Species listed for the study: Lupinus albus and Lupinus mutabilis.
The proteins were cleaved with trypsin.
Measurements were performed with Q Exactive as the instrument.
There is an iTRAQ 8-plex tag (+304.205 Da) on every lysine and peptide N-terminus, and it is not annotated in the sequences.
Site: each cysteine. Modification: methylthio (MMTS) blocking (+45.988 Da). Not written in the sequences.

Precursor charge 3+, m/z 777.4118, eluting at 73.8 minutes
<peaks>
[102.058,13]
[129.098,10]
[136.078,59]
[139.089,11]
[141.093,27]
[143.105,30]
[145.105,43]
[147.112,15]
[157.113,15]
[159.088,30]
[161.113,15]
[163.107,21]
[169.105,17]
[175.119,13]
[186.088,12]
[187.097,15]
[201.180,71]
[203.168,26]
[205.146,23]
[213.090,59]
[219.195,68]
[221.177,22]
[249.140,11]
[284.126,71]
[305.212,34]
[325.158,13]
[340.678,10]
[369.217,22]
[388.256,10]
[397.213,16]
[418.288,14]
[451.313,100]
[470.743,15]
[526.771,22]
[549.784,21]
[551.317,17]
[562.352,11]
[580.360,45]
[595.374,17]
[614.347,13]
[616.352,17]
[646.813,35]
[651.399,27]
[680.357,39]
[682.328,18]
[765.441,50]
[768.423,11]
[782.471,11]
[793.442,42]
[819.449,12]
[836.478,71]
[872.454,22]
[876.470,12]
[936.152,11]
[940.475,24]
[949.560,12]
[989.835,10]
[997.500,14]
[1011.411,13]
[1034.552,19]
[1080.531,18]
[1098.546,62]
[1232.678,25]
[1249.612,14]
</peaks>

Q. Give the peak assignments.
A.
* 284.126 = int PDA
* 305.212 = cleaved tag
* 551.317 = b2
* 562.352 = y2-H2O
* 580.360 = y2
* 651.399 = y3
* 680.357 = b3
* 765.441 = y4
* 793.442 = b4
* 819.449 = y5-NH3
* 836.478 = y5
* 940.475 = b5
* 949.560 = y6
* 997.500 = b6
* 1034.552 = b7-CH4SO
* 1080.531 = b7-H2O
* 1098.546 = b7
* 1232.678 = y9

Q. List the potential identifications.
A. M[Oxidation]VELM[Oxidation]GTPDAIANAEK, 99%